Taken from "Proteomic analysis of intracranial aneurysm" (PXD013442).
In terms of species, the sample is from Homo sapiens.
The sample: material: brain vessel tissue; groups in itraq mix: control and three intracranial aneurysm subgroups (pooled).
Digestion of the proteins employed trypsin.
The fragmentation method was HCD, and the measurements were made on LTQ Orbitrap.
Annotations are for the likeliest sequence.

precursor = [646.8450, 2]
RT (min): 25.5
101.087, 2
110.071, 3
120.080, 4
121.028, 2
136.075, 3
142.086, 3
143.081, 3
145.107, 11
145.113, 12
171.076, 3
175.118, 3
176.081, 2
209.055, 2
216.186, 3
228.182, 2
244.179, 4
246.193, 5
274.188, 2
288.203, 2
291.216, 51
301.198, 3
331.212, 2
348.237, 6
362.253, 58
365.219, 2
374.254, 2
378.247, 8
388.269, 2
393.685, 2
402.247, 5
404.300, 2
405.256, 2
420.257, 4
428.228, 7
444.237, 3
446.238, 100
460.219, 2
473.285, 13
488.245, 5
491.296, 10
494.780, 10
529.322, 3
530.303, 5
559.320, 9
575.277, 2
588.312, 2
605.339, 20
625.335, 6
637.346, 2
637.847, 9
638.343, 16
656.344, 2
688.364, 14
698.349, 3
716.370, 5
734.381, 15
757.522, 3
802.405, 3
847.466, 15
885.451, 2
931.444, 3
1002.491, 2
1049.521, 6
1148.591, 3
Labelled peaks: 216.19 a1, 244.18 b1, 274.19 y1-NH3, 291.22 y1, 331.21 b2, 362.25 y2, 428.23 b3-H2O, 446.24 b3, 473.29 y3-H2O, 491.30 y3, 559.32 b4, 588.31 y4-NH3, 605.34 y4, 637.85 precursor-H2O^2, 638.34 precursor-NH3^2, 688.36 b5, 716.37 y5-H2O, 734.38 y5, 802.41 b6, 847.47 y6, 931.44 b7, 1002.49 b8, 1049.52 y8
Leading candidate: [iTRAQ4plex]-VSDLENEAK[iTRAQ4plex] (confidence 0.99)
Formula: C49[13C]6H93N13[15N]2O20 | Error: -8.4 ppm | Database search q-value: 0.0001 | Protein: Laminin subunit gamma-1 (LAMC1, P11047) | Protein positions: 1558-1566 | Residues whose order the peaks leave open: none